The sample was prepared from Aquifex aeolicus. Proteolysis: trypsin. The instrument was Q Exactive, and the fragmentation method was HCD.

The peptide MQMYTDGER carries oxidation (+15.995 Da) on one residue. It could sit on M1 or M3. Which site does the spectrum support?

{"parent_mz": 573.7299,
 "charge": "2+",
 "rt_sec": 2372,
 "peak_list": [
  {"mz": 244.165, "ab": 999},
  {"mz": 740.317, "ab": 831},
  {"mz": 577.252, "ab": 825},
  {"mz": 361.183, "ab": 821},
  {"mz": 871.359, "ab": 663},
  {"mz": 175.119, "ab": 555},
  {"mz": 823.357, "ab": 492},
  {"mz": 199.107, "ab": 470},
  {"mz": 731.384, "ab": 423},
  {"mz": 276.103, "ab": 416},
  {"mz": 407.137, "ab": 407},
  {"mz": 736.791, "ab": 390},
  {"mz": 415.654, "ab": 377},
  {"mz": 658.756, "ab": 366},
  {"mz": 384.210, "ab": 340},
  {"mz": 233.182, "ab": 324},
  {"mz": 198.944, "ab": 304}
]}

b2+ at 276.103 and y7+ at 871.359 can be explained by M1 but not by M3. M(+15.99)QMYTDGER, modified at M1.

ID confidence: firm
What each peak is:
m/z 175.119: y1+
m/z 276.103: b2+
m/z 361.183: y3+
m/z 407.137: b3+
m/z 577.252: y5+
m/z 740.317: y6+
m/z 871.359: y7+